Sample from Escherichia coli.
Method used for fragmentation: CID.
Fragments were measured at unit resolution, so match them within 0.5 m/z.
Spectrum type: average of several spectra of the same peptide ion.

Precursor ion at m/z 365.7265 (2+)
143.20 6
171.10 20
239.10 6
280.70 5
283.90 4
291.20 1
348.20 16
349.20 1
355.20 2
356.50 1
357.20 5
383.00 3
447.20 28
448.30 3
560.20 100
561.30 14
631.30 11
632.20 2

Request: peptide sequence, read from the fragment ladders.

For precursor m/z 365.7265 and charge 2+: neutral mass 729.438 Da.

y-ion ladder, read starting at the C-terminus, from H2O plus a proton (19.018):
y? 291.20: +272.18 = an unresolved gap
y? 348.20: +57.00 = G
y? 447.20: +99.00 = V
y? 560.20: +113.00 = L/I
y? 631.30: +71.10 = A
Last y ion to MH+: 99.15 = V

In the b series, reading runs from the N-terminus and begins at a proton (1.007):
b2 171.10: +170.09 = maybe A + V, or G + L/I; order not shown
b3 283.90: +112.80 = L/I
b4 383.00: +99.10 = V

Putting the steps together: VALVG[272.18 Da]. This is not a full sequence. Each L may be isoleucine.

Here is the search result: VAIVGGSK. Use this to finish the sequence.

The gap of 272.18 is GSK, calculated 272.148.
The peptide's calculated mass is 729.438 Da.

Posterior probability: 99%
Peak assignments: a2+ 143.20; b2+ 171.10; y6++ 280.70; b3+ 283.90; y3+ 291.20; y4+ 348.20; b4+ 383.00; y5+ 447.20; y5+ iso1 448.30; y6+ 560.20; y6+ iso1 561.30; y7+ 631.30; y7+ iso1 632.20